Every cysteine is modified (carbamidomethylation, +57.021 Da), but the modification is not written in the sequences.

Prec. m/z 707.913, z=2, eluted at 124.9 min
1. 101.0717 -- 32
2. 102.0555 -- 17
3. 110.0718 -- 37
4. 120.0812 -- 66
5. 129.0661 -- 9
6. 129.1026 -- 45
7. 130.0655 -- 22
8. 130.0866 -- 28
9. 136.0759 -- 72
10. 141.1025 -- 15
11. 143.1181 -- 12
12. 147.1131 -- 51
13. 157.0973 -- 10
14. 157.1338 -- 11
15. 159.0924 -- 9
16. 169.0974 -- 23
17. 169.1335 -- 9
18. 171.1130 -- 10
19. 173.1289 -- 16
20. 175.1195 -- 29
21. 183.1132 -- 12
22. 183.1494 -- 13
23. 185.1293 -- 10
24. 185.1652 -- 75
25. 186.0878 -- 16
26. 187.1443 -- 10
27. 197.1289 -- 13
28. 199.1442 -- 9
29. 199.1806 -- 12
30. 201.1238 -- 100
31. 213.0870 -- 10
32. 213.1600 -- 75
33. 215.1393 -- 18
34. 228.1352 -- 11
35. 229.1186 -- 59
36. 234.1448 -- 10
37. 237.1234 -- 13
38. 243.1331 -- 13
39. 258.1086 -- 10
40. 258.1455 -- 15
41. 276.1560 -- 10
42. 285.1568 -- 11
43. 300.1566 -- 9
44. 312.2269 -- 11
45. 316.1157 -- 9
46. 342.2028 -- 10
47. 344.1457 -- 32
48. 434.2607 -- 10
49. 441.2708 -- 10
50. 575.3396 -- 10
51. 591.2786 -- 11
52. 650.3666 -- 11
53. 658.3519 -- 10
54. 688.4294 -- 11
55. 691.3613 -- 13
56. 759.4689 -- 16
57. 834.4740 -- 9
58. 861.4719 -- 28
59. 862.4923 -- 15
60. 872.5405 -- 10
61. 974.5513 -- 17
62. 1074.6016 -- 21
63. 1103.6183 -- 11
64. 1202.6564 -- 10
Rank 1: IVVELGIEQSISK, probability 0.99
Modified residues: none
Elemental formula: C63H111N15O21
Theoretical neutral mass: 1413.8079 Da
Matched intensity: 34%
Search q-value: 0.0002
Source protein: TOG domain-containing protein (gcn-1, B3CJ34)
Position in protein: 1085-1097
Neutral mass: 1413.811 Da
Peak assignments:
1. 101.0717 -- 32 (Imm-Q)
2. 102.0555 -- 17 (Imm-E)
3. 110.0718 -- 37 (?)
4. 120.0812 -- 66 (?)
5. 129.0661 -- 9 (?)
6. 129.1026 -- 45 (y1-H2O)
7. 130.0655 -- 22 (?)
8. 130.0866 -- 28 (y1-NH3)
9. 136.0759 -- 72 (?)
10. 141.1025 -- 15 (?)
11. 143.1181 -- 12 (?)
12. 147.1131 -- 51 (y1)
13. 157.0973 -- 10 (?)
14. 157.1338 -- 11 (?)
15. 159.0924 -- 9 (?)
16. 169.0974 -- 23 (?)
17. 169.1335 -- 9 (?)
18. 171.1130 -- 10 (?)
19. 173.1289 -- 16 (?)
20. 175.1195 -- 29 (?)
21. 183.1132 -- 12 (?)
22. 183.1494 -- 13 (?)
23. 185.1293 -- 10 (?)
24. 185.1652 -- 75 (a2)
25. 186.0878 -- 16 (?)
26. 187.1443 -- 10 (?)
27. 197.1289 -- 13 (?)
28. 199.1442 -- 9 (?)
29. 199.1806 -- 12 (?)
30. 201.1238 -- 100 (?)
31. 213.0870 -- 10 (?)
32. 213.1600 -- 75 (b2)
33. 215.1393 -- 18 (?)
34. 228.1352 -- 11 (?)
35. 229.1186 -- 59 (?)
36. 234.1448 -- 10 (y2)
37. 237.1234 -- 13 (?)
38. 243.1331 -- 13 (?)
39. 258.1086 -- 10 (?)
40. 258.1455 -- 15 (?)
41. 276.1560 -- 10 (?)
42. 285.1568 -- 11 (?)
43. 300.1566 -- 9 (int. ELG)
44. 312.2269 -- 11 (b3)
45. 316.1157 -- 9 (?)
46. 342.2028 -- 10 (int. VEL)
47. 344.1457 -- 32 (?)
48. 434.2607 -- 10 (y4)
49. 441.2708 -- 10 (b4)
50. 575.3396 -- 10 (?)
51. 591.2786 -- 11 (?)
52. 650.3666 -- 11 (?)
53. 658.3519 -- 10 (?)
54. 688.4294 -- 11 (?)
55. 691.3613 -- 13 (y6)
56. 759.4689 -- 16 (?)
57. 834.4740 -- 9 (?)
58. 861.4719 -- 28 (y8)
59. 862.4923 -- 15 (?)
60. 872.5405 -- 10 (?)
61. 974.5513 -- 17 (y9)
62. 1074.6016 -- 21 (?)
63. 1103.6183 -- 11 (?)
64. 1202.6564 -- 10 (y11)

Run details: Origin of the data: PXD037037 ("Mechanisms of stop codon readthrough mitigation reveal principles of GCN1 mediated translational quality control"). Organisms in this study: Caenorhabditis elegans and Homo sapiens. The proteins had been digested by trypsin. Note that the data were acquired on Q Exactive HF with HCD fragmentation.